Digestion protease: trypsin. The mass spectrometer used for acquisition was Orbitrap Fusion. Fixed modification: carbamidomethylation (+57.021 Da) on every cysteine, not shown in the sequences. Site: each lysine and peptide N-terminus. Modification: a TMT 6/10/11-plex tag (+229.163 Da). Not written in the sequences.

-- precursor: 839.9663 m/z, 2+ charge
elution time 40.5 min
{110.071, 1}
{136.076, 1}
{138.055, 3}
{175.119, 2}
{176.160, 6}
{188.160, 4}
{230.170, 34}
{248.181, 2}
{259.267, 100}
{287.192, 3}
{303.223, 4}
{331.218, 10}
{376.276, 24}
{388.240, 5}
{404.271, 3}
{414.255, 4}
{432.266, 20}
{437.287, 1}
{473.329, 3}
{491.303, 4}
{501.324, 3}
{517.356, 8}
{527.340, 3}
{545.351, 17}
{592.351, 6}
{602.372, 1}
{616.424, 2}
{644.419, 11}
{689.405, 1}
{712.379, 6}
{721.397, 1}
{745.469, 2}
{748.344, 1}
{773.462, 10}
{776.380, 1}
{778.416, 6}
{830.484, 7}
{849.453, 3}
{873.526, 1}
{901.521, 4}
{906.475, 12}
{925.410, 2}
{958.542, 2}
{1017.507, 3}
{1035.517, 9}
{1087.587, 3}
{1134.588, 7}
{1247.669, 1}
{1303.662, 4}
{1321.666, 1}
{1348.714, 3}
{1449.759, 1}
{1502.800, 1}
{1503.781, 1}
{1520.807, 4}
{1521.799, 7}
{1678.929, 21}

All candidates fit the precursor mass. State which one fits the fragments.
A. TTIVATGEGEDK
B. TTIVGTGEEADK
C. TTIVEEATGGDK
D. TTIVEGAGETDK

Answer: D
Matching b and y ions: 12 for A, 11 for B, 13 for C and 21 for D.

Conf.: 99%
Fragment ions:
230.170 intact tag
303.223 a1
331.218 b1
376.276 y1
404.271 a2
414.255 b2-H2O
432.266 b2
491.303 y2
517.356 a3
527.340 b3-H2O
545.351 b3
592.351 y3
616.424 a4
644.419 b4
721.397 y4
745.469 a5
773.462 b5
778.416 y5
830.484 b6
849.453 y6
873.526 a7
901.521 b7
906.475 y7
958.542 b8
1017.507 y8-H2O
1035.517 y8
1087.587 b9
1134.588 y9
1247.669 y10
1303.662 b11
1348.714 y11
1678.929 precursor